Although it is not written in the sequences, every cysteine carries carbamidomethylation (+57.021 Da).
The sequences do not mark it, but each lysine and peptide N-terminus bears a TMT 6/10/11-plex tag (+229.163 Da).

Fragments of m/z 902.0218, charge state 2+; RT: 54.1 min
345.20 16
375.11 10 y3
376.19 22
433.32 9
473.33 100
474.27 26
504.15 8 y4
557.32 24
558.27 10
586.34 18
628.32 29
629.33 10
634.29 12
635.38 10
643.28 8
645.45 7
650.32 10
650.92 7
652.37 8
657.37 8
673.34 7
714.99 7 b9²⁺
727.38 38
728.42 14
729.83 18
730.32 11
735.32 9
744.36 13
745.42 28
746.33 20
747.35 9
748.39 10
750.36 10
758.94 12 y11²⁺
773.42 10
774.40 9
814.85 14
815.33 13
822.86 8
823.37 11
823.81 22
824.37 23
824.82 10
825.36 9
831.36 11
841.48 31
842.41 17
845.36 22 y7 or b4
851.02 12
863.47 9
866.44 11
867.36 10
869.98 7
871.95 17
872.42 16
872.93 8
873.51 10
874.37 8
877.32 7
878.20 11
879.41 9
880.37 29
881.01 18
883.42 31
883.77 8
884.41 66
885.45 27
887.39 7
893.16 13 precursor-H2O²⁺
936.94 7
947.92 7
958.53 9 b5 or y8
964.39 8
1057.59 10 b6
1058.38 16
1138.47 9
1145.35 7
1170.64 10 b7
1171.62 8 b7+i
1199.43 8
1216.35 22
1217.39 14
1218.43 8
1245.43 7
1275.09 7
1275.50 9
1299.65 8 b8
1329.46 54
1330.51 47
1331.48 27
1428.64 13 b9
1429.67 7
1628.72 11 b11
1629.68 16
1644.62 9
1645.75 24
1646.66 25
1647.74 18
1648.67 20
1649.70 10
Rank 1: GSNKLVIEEAER
P(correct): 90%
Modifications: only the fixed ones
Elemental formula: C72[13C]8H137N19[15N]2O25
Calculated monoisotopic mass: 1802.0304 Da
Share of listed intensity explained: 9%
Measured neutral mass: 1802.029 Da
Order taken from the database: S2-V6, A10-E11

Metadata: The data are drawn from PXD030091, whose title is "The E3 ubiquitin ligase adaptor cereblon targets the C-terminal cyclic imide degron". Species listed for the study: Homo sapiens and Bos taurus. Sample details: strain: HEK293T; material: cells. The digest was prepared with trypsin. Measured on Orbitrap Fusion Lumos (CID). Expect fragment mass errors of up to 0.5 m/z.